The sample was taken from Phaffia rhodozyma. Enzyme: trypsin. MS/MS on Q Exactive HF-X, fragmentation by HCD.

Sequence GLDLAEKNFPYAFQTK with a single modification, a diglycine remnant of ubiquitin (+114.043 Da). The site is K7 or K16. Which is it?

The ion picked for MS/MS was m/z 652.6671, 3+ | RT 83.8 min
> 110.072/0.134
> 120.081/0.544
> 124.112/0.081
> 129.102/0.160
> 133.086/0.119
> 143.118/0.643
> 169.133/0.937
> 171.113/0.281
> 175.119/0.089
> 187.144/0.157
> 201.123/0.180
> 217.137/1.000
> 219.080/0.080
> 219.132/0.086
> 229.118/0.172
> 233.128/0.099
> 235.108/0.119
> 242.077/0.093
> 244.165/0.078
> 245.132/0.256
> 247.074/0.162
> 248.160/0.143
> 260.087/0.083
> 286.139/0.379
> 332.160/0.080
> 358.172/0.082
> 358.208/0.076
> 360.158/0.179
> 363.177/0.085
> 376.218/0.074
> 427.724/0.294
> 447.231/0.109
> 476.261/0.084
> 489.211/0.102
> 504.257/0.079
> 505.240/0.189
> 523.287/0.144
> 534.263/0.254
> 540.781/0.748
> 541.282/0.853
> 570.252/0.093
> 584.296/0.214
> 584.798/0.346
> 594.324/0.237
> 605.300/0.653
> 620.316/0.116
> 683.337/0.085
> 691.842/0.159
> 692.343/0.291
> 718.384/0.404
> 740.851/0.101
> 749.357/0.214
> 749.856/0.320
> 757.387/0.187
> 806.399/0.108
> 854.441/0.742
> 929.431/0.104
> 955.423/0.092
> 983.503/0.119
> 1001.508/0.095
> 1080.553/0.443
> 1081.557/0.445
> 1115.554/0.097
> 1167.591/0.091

A modification at K7 accounts for y7++ at 427.724, y5 at 594.324 and y7 at 854.441, whereas one at K16 does not. The modification is located at K7, i.e. GLDLAEK(+114.04)NFPYAFQTK.

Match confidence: 99%
Peak assignments:
854.441	y7
143.118	a2
120.081	F immonium
286.139	b3
427.724	y7++
171.113	b2
594.324	y5
757.387	y6
129.102	y1-H2O
523.287	y4
248.160	y2
983.503	y8-H2O
1115.554	y9
1001.508	y8
332.160	int PYA
504.257	int K(+114.04)NF
358.208	y3-H2O
376.218	y3